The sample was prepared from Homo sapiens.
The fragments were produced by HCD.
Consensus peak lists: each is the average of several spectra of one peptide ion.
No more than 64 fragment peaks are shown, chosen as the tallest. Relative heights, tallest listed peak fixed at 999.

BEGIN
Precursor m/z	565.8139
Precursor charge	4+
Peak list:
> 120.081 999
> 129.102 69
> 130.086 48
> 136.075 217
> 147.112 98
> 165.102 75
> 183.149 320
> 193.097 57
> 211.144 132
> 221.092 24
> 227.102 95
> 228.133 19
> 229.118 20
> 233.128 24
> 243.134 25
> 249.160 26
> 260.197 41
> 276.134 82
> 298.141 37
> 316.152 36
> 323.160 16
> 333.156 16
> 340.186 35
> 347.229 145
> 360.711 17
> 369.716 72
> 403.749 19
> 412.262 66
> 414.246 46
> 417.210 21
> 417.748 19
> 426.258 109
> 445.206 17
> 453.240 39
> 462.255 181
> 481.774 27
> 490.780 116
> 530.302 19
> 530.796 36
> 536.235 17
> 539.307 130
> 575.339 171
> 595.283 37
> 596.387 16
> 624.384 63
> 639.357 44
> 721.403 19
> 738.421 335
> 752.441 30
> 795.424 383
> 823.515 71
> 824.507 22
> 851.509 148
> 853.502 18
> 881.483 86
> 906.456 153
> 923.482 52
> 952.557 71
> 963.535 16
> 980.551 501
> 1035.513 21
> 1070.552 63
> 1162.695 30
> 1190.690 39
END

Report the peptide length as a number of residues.
20 residues.

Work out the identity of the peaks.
[(147.112, "y(1) +K"), (260.197, "y(2) +L"), (347.229, "y(3) +S"), (462.255, "y(4) +D"), (575.339, "y(5) +I"), (795.424, "y(7) +GY"), (923.482, "y(8) +Q"), (1070.552, "y(9) +F"), (414.246, "b(4)"), (624.384, "b(6) +PI"), (738.421, "b(7) +N"), (369.716, "b(7) 2+"), (851.509, "b(8) +L"), (426.258, "b(8) 2+"), (980.551, "b(9) +E"), (490.780, "b(9) 2+"), (539.307, "b(10) 2+ +P"), (1190.690, "b(11) +I"), (130.086, "y(1)-NH3"), (906.456, "y(8)-NH3"), (453.240, "y(8)-H2O 2+"), (721.403, "b(7)-NH3"), (360.711, "b(7)-H2O 2+"), (417.748, "b(8)-NH3 2+"), (481.774, "b(9)-H2O 2+"), (530.302, "b(10)-H2O 2+"), (530.796, "b(10)-NH3 2+"), (129.102, "a(2)"), (596.387, "a(6)"), (823.515, "a(8)"), (952.557, "a(9)"), (1162.695, "a(11)"), (183.149, "int PI-CO"), (193.097, "int GY-CO"), (211.144, "int PI"), (221.092, "int GY"), (227.102, "int EP"), (228.133, "int IN"), (229.118, "int ID"), (243.134, "int LE"), (276.134, "int FQ"), (298.141, "int IDS-H2O"), (316.152, "int IDS"), (333.156, "int FQG"), (340.186, "int LEP"), (120.081, "imm F"), (136.075, "imm Y"), (824.507, "a(8) isotope")]

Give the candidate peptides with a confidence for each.
1. VGTRPINLEPIFQGYIDSLK | 0.99

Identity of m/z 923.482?
It is y(8) at m/z 923.482: the last 8 residues (QGYIDSLK), charge 1+.

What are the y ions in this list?
y1, y2, y3, y4, y5, y7, y8 and y9.

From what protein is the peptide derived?
Keratin, type II cytoskeletal 2 epidermal (KRT2, P35908), residues 218 to 237.

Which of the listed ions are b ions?
b4, b6, b7, b8, b9, b10 and b11.